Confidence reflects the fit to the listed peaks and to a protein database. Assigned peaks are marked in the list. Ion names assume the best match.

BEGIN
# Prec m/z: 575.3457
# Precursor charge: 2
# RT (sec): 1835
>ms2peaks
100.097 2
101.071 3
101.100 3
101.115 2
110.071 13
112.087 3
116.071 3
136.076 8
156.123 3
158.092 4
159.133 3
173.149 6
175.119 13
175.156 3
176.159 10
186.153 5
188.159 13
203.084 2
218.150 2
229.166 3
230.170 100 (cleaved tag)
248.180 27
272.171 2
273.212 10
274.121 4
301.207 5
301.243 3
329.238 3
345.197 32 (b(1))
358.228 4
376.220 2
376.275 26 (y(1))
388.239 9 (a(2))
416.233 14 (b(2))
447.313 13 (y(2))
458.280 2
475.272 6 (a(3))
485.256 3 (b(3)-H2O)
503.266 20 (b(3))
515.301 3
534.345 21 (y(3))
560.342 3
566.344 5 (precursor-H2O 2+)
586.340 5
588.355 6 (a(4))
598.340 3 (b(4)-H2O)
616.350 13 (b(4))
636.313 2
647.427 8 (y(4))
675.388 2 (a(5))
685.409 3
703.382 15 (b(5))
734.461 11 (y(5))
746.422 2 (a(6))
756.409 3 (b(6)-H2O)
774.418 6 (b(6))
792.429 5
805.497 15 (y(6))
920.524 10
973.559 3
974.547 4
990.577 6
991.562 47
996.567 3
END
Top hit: (tmt)-DASLSAK(tmt) - low; else (tmt)-DASISAK(tmt) - low
Precursor neutral mass: 1148.677 Da

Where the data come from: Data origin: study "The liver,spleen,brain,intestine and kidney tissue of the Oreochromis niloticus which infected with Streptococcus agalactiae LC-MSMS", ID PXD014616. Organism: Oreochromis niloticus niloticus. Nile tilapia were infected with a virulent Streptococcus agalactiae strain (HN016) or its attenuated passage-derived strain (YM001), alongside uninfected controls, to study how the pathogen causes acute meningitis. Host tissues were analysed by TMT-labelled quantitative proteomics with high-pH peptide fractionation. Tissue lysis in urea/SDS, reduction, alkylation, trypsin digestion, TMT labelling, pooling, high-pH reversed-phase fractionation, then nanoLC C18 with Q Exactive MS/MS (m/z 350-1300). Experimental condition: fraction: 10. Proteins were digested with trypsin. MS/MS on Q Exactive, fragmentation by HCD.